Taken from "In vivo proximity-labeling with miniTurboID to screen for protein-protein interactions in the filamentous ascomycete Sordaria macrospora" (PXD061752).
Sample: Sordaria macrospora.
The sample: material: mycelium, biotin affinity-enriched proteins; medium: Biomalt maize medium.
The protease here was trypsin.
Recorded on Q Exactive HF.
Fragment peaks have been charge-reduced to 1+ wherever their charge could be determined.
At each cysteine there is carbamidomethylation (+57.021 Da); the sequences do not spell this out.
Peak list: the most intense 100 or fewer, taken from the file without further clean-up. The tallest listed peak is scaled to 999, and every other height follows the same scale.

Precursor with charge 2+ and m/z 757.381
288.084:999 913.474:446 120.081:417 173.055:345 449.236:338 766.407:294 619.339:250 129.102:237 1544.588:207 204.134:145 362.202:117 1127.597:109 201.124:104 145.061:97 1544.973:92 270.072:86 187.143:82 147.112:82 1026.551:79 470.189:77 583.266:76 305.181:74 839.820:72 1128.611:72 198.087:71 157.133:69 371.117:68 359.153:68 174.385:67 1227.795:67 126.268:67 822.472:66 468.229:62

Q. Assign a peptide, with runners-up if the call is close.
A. DGDVTLFFGLSGTGK (confidence 99%)

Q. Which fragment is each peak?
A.
288.084	b3
913.474	y9
120.081	F immonium
173.055	b2
449.236	y5
766.407	y8
619.339	y7
129.102	y1-H2O
204.134	y2
362.202	y4
1127.597	y11
201.124	int. VT
145.061	a2
270.072	b3-H2O
147.112	y1
1026.551	y10
470.189	b5-H2O
583.266	b6-H2O
305.181	y3

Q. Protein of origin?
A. Phosphoenolpyruvate carboxykinase (ATP) (SMACR_00695, A0A8S8ZZC0), residues 278 to 292.

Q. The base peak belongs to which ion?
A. The identity of the m/z 288.084 peak is b3: the first 3 residues (DGD), charge 1+.

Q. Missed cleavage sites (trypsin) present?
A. No missed sites.

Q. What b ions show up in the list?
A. b2 and b3.